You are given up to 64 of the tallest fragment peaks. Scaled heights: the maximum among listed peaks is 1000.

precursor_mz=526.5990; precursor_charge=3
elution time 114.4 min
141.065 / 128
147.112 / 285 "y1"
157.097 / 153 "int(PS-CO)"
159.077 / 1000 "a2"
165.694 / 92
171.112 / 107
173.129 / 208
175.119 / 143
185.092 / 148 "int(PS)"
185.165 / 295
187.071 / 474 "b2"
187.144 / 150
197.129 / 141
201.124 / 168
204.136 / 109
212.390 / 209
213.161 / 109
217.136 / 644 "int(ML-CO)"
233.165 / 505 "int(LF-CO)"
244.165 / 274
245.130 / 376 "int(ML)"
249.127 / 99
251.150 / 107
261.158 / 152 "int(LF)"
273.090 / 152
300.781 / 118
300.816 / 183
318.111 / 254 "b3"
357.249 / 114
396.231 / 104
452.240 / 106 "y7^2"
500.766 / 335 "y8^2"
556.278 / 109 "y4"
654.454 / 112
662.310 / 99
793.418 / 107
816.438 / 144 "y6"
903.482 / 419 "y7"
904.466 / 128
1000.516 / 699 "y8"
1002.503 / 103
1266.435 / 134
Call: DAMLFPSFIH[Carbamidomethyl]SQK (confidence 0.65) / DAMLFPSFIHSQK[Carbamidomethyl] (confidence 0.10) / other (confidence 0.25)
These differ only in where the modification sits.

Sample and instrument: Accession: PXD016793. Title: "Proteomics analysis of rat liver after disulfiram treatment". Source species: Rattus norvegicus. Conditions of this sample: strain: Sprague-Dawley; material: liver; treatment: none (standard diet alone); dose: 0 mg/kg body weight; medium: standard diet; time: 12 weeks. Enzyme: trypsin. These are HCD spectra acquired on Q Exactive.